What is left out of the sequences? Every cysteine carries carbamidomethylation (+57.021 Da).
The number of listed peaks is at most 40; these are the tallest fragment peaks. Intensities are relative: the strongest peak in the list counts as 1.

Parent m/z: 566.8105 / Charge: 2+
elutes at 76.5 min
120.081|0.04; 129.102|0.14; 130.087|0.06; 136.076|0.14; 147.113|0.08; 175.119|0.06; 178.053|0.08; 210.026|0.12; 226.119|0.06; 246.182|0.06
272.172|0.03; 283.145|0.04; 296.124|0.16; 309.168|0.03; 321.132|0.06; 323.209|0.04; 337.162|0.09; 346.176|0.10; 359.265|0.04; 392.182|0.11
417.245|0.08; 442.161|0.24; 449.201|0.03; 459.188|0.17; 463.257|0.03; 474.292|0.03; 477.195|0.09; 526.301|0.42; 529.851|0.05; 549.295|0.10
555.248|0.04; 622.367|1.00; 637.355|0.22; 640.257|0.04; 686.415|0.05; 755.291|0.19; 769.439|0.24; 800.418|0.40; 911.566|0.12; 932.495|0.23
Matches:
- VTYFPGPVPR, probability 0.99
Modified residues: none
Monoisotopic mass: 1131.6077 Da
Mass error: -1.1 ppm
Cleavages seen: 5 of 9
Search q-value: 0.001
From protein: Cytochrome P450 (CHLRE_17g731750v5, A0A2K3CR11)
Protein positions: 576-585
Protein's organism: Chlamydomonas reinhardtii
Annotated peaks: y1 (175.119), y2 (272.172), y6 (622.367), y7 (769.439), y8 (932.495), b3-H2O (346.176), F immonium (120.081), Y immonium (136.076)

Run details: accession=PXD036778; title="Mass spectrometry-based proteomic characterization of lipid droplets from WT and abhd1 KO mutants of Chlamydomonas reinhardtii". The specimen is from Chlamydomonas reinhardtii. The sample: material: isolated lipid droplets; treatment: nitrogen starvation; genotype: wild type. Digestion: trypsin. The peptides were measured on Q Exactive HF.